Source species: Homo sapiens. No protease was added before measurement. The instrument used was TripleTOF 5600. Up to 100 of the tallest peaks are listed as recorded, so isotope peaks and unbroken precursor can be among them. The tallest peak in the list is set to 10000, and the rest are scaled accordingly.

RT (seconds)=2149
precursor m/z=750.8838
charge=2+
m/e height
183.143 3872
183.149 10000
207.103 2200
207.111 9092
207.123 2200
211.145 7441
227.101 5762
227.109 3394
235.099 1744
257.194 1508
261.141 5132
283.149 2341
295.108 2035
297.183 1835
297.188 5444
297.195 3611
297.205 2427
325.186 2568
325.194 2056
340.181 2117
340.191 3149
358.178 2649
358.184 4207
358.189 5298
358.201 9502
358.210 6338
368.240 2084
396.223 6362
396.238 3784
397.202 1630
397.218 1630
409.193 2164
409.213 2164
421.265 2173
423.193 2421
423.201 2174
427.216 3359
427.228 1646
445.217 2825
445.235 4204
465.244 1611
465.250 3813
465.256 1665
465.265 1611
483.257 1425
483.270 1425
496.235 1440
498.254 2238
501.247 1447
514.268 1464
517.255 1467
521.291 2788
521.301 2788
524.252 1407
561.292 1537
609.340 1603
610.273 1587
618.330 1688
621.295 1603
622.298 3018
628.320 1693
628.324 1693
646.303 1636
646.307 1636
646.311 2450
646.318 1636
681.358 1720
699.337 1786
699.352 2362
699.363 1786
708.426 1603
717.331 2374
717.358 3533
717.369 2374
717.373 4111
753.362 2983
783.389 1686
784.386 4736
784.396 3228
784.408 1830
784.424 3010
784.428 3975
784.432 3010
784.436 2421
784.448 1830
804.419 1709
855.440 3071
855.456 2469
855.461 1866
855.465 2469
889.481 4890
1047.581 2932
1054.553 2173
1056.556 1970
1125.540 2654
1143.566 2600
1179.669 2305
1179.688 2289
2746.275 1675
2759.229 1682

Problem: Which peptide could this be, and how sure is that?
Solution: {"SFSPGGLAPEISPLE": "99%"}

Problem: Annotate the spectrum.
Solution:
mz,ion
207.111,a2+
235.099,b2+
261.141,y2+
325.186,internal-PGGL
340.191,y3-H2O+
358.201,y3+
396.223,internal-PGGLA
427.216,y4-H2O+
445.235,y4+
618.330,a7+
628.320,b7-H2O+
646.318,b7+
699.352,b8-H2O+
717.358,b8+
784.408,y7+
855.440,y8+
1056.556,b11+
1125.540,b12-H2O+
1143.566,b12+
1179.669,y12+